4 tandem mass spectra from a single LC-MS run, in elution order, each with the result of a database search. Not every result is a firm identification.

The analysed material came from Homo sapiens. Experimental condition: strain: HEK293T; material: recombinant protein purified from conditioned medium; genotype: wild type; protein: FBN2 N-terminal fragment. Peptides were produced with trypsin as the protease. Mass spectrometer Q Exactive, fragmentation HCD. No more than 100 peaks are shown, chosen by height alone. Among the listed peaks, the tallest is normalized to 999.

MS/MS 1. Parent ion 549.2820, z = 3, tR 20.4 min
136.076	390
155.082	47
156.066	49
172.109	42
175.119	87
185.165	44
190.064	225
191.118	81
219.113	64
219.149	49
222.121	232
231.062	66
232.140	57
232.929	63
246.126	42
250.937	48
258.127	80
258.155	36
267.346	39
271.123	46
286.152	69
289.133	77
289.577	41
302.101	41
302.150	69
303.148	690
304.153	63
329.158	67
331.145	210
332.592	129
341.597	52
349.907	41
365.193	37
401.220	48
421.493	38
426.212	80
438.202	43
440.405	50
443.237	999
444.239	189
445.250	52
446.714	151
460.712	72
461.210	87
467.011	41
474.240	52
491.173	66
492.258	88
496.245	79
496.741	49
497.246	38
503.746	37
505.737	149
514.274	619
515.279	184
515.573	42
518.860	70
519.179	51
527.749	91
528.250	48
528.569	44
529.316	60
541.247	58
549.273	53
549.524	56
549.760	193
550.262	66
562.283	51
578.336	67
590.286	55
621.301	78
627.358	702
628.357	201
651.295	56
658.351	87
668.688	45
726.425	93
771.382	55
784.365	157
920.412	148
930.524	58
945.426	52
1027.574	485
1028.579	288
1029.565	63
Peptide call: (cam)-C(cam)IC(cam)KPGFVLAPNGR, likely, 70%
Fragment ions:
mz,ion
175.119,y1
232.140,y2
443.237,y4
222.121,y4++
514.274,y5
627.358,y6
726.425,y7
930.524,y9
1027.574,y10
578.336,y11++
658.351,y12++
331.145,b2
491.173,b3
920.412,b7
460.712,b7++
329.158,y3-NH3
426.212,y4-NH3
190.064,a1
303.148,a2
155.082,int PG
289.133,int C(cam)K
302.150,int PGF
401.220,int PGFV
304.153,a2 13C
444.239,y4 13C
515.279,y5 13C
628.357,y6 13C
1028.579,y10 13C

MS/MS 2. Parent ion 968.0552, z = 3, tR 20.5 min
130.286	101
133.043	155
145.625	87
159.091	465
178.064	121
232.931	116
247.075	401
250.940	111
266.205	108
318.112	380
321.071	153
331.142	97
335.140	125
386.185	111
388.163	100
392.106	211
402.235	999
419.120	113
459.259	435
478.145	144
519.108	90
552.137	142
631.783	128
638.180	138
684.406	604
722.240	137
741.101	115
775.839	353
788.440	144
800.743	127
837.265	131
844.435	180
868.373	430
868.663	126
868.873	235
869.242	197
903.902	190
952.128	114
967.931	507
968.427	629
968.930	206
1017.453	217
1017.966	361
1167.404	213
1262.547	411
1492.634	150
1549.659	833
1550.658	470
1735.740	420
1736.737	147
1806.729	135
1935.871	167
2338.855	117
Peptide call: MDAC(cam)C(cam)C(cam)AVGAAWGTEC(cam)EEC(cam)PK(cam)PGTK, likely, 70%
Fragment ions:
mz,ion
402.235,y4
684.406,y6
844.435,y7
1262.547,y10
631.783,y10++
1492.634,y12
1549.659,y13
1735.740,y14
868.373,y14++
903.902,y15++
1017.453,y18++
247.075,b2
318.112,b3
478.145,b4
638.180,b5
869.242,b7
1167.404,b11
321.071,int C(cam)C(cam)
331.142,int C(cam)AV
386.185,int GAAW
388.163,int C(cam)AVG
392.106,int AC(cam)C(cam)
419.120,int EC(cam)E
552.137,int AC(cam)C(cam)C(cam)
133.043,immonium C(cam)
159.091,immonium W
868.873,y14++ 13C
1550.658,y13 13C
1736.737,y14 13C

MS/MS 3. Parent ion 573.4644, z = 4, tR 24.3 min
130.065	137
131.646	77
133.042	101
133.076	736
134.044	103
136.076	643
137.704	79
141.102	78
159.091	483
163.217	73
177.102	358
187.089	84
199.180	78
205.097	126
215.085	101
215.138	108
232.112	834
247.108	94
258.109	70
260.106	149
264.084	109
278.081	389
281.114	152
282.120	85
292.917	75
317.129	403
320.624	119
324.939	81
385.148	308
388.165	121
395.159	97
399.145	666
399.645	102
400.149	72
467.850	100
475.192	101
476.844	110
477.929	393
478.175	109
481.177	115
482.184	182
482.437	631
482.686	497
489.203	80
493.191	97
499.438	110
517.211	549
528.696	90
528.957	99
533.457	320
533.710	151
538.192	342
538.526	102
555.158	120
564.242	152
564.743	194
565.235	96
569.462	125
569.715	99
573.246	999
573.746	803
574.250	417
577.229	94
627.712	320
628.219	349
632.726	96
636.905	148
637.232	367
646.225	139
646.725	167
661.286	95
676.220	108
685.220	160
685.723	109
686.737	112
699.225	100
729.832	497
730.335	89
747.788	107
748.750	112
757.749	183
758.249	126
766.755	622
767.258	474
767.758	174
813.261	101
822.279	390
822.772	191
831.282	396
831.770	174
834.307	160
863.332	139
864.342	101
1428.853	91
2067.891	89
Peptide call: C(cam)VGAELEYDSEHSDWHGFD plus a calcium ion in place of two protons (+37.947 Da), site not determined, probable, 90%
Fragment ions:
mz,ion
134.044,y1
281.114,y2
475.192,y4
661.286,y5
863.332,y7
627.712,y10++
685.220,y11++
766.755,y12++
831.282,y13++
533.457,y18++++
260.106,b2
317.129,b3
388.165,b4
517.211,b5
676.220,y11-H2O++
757.749,y12-H2O++
822.279,y13-H2O++
133.042,a1
232.112,a2
258.109,int GAE
136.076,immonium Y
159.091,immonium W
533.710,y18++++ 13C
628.219,y10++ 13C
685.723,y11++ 13C
758.249,y12-H2O++ 13C
767.258,y12++ 13C
767.758,y12++ 13C2
864.342,y7 13C

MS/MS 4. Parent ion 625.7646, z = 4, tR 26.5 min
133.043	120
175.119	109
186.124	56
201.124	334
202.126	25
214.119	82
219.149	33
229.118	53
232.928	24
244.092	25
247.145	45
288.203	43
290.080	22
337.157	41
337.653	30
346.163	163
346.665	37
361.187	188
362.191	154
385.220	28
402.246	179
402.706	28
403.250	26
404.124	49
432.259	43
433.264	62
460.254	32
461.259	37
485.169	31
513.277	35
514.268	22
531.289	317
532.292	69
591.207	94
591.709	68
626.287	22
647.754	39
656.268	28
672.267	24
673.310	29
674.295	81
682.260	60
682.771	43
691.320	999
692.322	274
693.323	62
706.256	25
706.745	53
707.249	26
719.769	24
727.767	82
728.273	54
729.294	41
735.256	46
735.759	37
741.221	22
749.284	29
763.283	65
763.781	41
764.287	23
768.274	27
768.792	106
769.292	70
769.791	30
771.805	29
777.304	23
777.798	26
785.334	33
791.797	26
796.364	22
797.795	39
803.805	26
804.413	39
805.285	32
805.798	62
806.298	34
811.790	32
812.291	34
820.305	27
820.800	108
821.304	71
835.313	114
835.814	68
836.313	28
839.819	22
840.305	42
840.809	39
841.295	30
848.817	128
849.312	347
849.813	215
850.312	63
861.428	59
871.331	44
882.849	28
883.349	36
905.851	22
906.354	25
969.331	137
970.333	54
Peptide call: DINEC(cam)ALDPDIC(cam)ANGIC(cam)ENLR with a potassium ion in place of a proton (+37.956 Da); the site is not settled, probable, 90%
Fragment ions:
mz,ion
175.119,y1
288.203,y2
402.246,y3
531.289,y4
691.320,y5
346.163,y5++
402.706,y6++
861.428,y7
229.118,b2
969.331,b8
385.220,y3-NH3
513.277,y4-H2O
514.268,y4-NH3
673.310,y5-H2O
674.295,y5-NH3
337.157,y5-H2O++
337.653,y5-NH3++
201.124,a2
244.092,int EN
290.080,int C(cam)E
404.124,int C(cam)EN
133.043,immonium C(cam)
202.126,a2 13C
346.665,y5++ 13C
403.250,y3 13C
532.292,y4 13C
692.322,y5 13C
693.323,y5 13C2
970.333,b8 13C